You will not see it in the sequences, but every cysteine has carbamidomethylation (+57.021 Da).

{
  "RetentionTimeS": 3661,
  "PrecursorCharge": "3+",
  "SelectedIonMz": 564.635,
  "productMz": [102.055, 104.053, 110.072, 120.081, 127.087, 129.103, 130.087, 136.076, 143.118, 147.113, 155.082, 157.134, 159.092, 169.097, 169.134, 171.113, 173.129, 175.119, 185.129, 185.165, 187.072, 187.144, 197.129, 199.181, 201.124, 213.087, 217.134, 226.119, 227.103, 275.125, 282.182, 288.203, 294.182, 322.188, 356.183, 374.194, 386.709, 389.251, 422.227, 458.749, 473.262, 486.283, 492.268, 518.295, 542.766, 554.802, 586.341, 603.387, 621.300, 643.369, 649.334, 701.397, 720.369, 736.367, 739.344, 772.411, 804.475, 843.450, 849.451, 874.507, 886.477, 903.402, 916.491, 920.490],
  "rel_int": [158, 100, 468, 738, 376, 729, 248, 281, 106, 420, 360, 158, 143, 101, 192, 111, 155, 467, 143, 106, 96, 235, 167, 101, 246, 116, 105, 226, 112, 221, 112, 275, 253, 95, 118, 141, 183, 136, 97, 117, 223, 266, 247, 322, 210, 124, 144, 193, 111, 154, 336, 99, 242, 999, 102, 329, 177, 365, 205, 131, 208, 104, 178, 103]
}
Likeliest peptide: HHVVLGEALSMETLR
Estimated probability: 99%
Lower-ranked matches: none
Modifications: none
Calculated monoisotopic mass: 1690.8825 Da
Matched intensity: 39%
Bonds covered: 13 of 14
Species: Homo sapiens
Neutral mass: 1690.883 Da
Order not fixed by the main ion series: none
Annotation: y1 at 175.119 | y2 at 288.203 | y3 at 389.251 | y4 at 518.295 | y5 at 649.334 | y6 at 736.367 | y7 at 849.451 | y8 at 920.490 | b2 at 275.125 | b3 at 374.194 | b4 at 473.262 | b5 at 586.341 | b6 at 643.369 | b6++ at 322.188 | b7 at 772.411 | b7++ at 386.709 | b8 at 843.450 | b8++ at 422.227 | b3-H2O at 356.183 | imm. E at 102.055 | imm. M at 104.053 | imm. H at 110.072

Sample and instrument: The biological source of the sample is Homo sapiens. Conditions of this sample: material: bladder tissue; method: LC-MS/MS, Q Exactive HF. Peptides were produced with trypsin as the protease. Dissociation method: HCD.